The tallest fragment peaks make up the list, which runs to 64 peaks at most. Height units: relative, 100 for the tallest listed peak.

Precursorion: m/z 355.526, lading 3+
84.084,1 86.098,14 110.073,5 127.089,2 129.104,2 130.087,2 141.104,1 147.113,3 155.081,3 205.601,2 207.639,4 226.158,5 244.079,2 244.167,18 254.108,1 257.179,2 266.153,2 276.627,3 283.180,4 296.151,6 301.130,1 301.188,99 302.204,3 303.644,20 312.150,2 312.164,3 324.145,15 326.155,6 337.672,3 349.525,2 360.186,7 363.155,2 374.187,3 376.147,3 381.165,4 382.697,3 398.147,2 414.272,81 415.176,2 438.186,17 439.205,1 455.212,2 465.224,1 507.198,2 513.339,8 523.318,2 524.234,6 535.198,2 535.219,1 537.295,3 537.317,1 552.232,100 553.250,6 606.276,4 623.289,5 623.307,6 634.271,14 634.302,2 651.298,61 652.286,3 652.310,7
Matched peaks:
147.11: y1
244.17: y2
301.19: y3
414.27: y4
207.64: y4^2
513.34: y5
324.15: b2
381.17: b3
438.19: b4
552.23: b5
651.30: b6
326.16: b6^2
382.70: b7^2
129.10: y1-H2O
130.09: y1-NH3
363.16: b3-H2O
535.20: b5-NH3
634.27: b6-NH3
374.19: b7-NH3^2
296.15: a2
524.23: a5
623.31: a6
349.53: parent-H2O^3
155.08: internal GP
301.13: internal WGG
86.10: immonium L/I
110.07: immonium H
Proposed sequence: HWGGNVLGPK (99%)
Modified residues: none
Elemental formula: C49H73N15O12
Calculated monoisotopic mass: 1063.5563 Da
Matched intensity: 81%
Bond coverage: 8 of 9
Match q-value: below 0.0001
Taxon: Homo sapiens
Measured neutral mass: 1063.556 Da
Order taken from the database: H1-W2

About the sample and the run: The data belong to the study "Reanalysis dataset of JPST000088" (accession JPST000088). organism=Homo sapiens. Protease used: trypsin. Instrument used: TripleTOF 5600.